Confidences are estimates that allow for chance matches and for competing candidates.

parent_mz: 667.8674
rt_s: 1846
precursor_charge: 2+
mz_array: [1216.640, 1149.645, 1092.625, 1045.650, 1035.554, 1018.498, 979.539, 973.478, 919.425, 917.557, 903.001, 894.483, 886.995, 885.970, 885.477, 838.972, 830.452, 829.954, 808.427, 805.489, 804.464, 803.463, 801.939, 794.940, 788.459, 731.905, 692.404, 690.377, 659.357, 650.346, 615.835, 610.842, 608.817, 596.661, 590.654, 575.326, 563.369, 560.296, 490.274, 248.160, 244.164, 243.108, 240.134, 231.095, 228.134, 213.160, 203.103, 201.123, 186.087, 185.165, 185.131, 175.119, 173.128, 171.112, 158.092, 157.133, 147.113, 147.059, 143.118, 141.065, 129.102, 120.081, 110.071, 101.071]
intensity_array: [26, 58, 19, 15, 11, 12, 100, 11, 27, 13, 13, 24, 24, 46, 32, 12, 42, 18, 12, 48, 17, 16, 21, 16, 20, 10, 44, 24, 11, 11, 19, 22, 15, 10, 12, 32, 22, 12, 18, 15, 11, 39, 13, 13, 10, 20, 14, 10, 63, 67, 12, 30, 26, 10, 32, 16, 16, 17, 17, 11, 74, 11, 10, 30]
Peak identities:
120.08 → F immonium
158.09 → a2
175.12 → y1
186.09 → b2
243.11 → b3
490.27 → y7(2+)
563.37 → y4
575.33 → y9(2+)
610.84 → y10(2+)
659.36 → p-NH3(2+)
692.40 → y5
788.46 → y6-NH3
805.49 → y6
919.43 → b8
979.54 → y7
1092.63 → y8
1149.65 → y9
Potential peptides:
1) NAGLC[+71.0371]LEFLKR, probability 0.90
Modified residues: propionamide on C5
Chemical formula: C59H99N17O16S
Precursor error: +2.0 ppm
Share of listed intensity explained: 40%
Bonds covered: 9 of 10
Organism: Akkermansia muciniphila
Precursor neutral mass: 1333.720 Da
Order taken from the database: L9-K10

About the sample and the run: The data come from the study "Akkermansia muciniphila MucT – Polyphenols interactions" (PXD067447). The sample under study is from Akkermansia muciniphila ATCC BAA-835. Conditions of this sample: strain: MucT (ATCC BAA-835); material: cells; medium: basal medium; treatment: vehicle control; time: 21 h. Peptides were produced with trypsin as the protease. MS instrument: Orbitrap Exploris 480 | fragmentation: HCD.